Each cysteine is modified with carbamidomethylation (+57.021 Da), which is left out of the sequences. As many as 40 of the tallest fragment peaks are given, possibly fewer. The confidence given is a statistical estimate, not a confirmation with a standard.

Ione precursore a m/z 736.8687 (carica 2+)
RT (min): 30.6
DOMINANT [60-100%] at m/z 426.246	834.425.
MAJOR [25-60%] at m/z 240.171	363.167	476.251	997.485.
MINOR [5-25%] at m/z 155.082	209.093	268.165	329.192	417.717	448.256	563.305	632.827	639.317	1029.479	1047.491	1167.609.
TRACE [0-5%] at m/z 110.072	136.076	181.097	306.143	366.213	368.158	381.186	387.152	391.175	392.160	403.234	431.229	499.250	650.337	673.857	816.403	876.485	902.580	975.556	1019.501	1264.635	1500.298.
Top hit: [Gln->pyro-Glu]-QPPGLYPSSHPPGR, 99%
Formula: C67H97N19O19
Share of listed intensity explained: 86%
Bonds covered: 9 of 13
Protein: Voltage-dependent L-type calcium channel subunit beta-1 (CACNB1, Q02641)
Organism: Homo sapiens
Order not fixed by the main ion series: Q1-P2, P7-S8, P12-R14
Annotated peaks:
ion	m/z
y3	329.192
y4	426.246
y5	563.305
y6	650.337
y8	834.425
y8(2+)	417.717
y9	997.485
y9(2+)	499.250
y12	1264.635
y12(2+)	632.827
b2	209.093
b3	306.143
b4	363.167
b5	476.251
b6	639.317
b10	1047.491
y8-H2O	816.403
b10-H2O	1029.479
a2	181.097
a5	448.256
a10	1019.501
int(PG)	155.082
int(PGL)	268.165
int(PGLY)	431.229
Imm-H	110.072
Imm-Y	136.076

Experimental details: Species sampled: Homo sapiens. Precursors were fragmented using HCD.